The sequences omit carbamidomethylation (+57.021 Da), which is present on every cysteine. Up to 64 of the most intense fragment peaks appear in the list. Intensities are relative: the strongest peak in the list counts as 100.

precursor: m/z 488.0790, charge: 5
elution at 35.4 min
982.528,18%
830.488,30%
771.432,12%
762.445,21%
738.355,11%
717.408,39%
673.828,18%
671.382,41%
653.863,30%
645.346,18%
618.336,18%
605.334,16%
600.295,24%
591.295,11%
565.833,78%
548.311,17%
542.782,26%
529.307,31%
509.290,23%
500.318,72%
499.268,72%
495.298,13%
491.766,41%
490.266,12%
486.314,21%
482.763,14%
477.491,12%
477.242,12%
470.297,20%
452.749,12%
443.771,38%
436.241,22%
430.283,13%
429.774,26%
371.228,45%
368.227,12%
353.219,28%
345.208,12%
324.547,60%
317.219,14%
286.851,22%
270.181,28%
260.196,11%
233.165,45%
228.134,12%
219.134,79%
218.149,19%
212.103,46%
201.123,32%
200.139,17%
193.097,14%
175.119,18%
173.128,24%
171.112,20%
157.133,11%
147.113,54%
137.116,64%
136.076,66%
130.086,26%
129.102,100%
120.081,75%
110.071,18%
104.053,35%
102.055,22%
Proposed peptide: RRFKGQILMPNIGYGSNKKTK [90%]
Error: +0.1 ppm; From protein: Large ribosomal subunit protein eL32 (RPL32, P62910); Species: Homo sapiens
Ions assigned:
982.528,18% y9
830.488,30% n/a
771.432,12% n/a
762.445,21% y7
738.355,11% n/a
717.408,39% n/a
673.828,18% n/a
671.382,41% b11++
653.863,30% y12++
645.346,18% y12-NH3++
618.336,18% n/a
605.334,16% y11++
600.295,24% n/a
591.295,11% n/a
565.833,78% b9++
548.311,17% y10++
542.782,26% n/a
529.307,31% n/a
509.290,23% n/a
500.318,72% b8++
499.268,72% n/a
495.298,13% n/a
491.766,41% y9++
490.266,12% n/a
486.314,21% n/a
482.763,14% y9-H2O++
477.491,12% n/a
477.242,12% n/a
470.297,20% n/a
452.749,12% n/a
443.771,38% b7++
436.241,22% y12+++
430.283,13% n/a
429.774,26% n/a
371.228,45% n/a
368.227,12% n/a
353.219,28% y6++
345.208,12% n/a
324.547,60% n/a
317.219,14% n/a
286.851,22% n/a
270.181,28% n/a
260.196,11% n/a
233.165,45% n/a
228.134,12% n/a
219.134,79% n/a
218.149,19% n/a
212.103,46% n/a
201.123,32% n/a
200.139,17% n/a
193.097,14% n/a
175.119,18% n/a
173.128,24% n/a
171.112,20% n/a
157.133,11% n/a
147.113,54% y1
137.116,64% n/a
136.076,66% imm. Y
130.086,26% y1-NH3
129.102,100% y1-H2O
120.081,75% imm. F
110.071,18% n/a
104.053,35% imm. M
102.055,22% n/a

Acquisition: The material is from Homo sapiens. Conditions of this sample: material: cell lysate; method: SILAC, Q Exactive; silac pair: MCF-10A vs MCF-7. Enzymatic digestion was performed using trypsin. Peptide fragmentation: HCD.